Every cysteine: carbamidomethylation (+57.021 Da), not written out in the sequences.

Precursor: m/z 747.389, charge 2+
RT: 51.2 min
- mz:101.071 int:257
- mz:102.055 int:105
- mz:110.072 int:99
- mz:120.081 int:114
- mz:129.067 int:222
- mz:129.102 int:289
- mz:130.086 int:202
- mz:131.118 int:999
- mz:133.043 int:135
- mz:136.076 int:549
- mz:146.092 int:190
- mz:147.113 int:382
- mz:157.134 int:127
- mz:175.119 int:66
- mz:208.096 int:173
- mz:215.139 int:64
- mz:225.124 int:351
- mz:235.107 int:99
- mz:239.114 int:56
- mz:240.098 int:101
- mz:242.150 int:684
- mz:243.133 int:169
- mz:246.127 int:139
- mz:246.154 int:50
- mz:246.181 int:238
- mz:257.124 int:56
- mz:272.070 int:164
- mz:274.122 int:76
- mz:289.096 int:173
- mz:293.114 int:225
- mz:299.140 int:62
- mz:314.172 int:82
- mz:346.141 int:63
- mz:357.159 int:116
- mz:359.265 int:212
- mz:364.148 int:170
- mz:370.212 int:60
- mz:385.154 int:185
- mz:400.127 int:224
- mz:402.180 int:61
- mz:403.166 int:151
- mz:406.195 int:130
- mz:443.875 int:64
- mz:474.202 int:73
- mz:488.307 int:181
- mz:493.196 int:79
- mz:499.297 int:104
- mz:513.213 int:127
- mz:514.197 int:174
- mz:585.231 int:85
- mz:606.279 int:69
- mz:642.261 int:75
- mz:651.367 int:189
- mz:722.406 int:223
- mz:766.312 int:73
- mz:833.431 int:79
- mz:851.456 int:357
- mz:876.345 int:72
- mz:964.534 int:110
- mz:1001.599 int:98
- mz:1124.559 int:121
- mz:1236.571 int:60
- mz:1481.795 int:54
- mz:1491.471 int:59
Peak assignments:
242.150	b2
136.076	imm. Y
147.113	y1
851.456	y7
225.124	b2-NH3
129.102	y1-H2O
101.071	imm. Q
246.181	y2
722.406	y6
359.265	y3
130.086	y1-NH3
651.367	y5
385.154	internal CIE-H2O
488.307	y4
364.148	internal EAY
403.166	internal CIE
133.043	imm. C(cam)
406.195	internal YEL
513.213	b4-NH3
1124.559	y9
964.534	y8
102.055	imm. E
314.172	internal IEA
493.196	internal EAYE
474.202	internal CIEA
346.141	internal EAY-H2O
402.180	internal QCI
370.212	b3
Rank 1: LQQCIEAYELVK (0.99)
Monoisotopic mass: 1492.7596 Da | Share of listed intensity explained: 54% | Backbone bonds with an ion: 10 of 11 | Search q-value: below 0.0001 | Neutral mass: 1492.763 Da | Stretches of unproven order: L1-Q2

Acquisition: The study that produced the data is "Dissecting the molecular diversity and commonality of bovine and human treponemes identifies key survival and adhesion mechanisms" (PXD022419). Experimental condition: material: cell pellet. Proteins were digested with trypsin. What were the spectra measured on? Q Exactive.